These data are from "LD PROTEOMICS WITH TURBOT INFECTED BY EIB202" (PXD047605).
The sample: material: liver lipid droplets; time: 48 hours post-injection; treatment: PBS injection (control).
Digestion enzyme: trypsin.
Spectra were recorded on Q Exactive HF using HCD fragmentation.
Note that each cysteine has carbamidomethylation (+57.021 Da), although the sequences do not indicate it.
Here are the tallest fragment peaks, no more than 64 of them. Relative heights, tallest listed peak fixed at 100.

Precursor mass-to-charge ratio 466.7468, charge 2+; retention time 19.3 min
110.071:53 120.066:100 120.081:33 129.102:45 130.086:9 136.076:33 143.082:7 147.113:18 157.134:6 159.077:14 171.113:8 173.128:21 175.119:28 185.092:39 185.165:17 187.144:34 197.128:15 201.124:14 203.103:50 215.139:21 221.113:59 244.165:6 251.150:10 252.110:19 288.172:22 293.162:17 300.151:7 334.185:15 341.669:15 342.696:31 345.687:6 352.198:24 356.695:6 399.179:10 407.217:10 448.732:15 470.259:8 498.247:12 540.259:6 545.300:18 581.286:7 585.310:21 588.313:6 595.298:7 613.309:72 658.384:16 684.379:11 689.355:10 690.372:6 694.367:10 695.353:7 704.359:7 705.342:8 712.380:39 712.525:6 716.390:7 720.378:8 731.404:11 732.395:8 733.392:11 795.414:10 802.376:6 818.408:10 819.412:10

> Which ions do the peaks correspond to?
y1 +T = 120.066 | y2 +T = 221.113 | b2 +TL = 215.139 | b3 +H = 352.198 | b5 +NF = 613.309 | b6 +V = 712.380 | b6++ = 356.695 | b7++ +T = 407.217 | y2-H2O = 203.103 | b2-H2O = 197.128 | b3-H2O = 334.185 | b5-H2O = 595.298 | b6-H2O = 694.367 | b6-NH3 = 695.353 | b7-H2O = 795.414 | a2 = 187.144 | a5 = 585.310 | a6 = 684.379 | int. VT-CO = 173.128 | int. VT = 201.124 | int. LH = 251.150 | int. HN = 252.110 | int. HNF = 399.179 | int. HNFV = 498.247 | immonium H = 110.071 | immonium F = 120.081

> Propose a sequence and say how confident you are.
TLHNFVTT - 0.95

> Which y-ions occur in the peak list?
y1 and y2.

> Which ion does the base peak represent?
Ion: y1. m/z: 120.066. Corresponds to the last residue (T), charge 1+.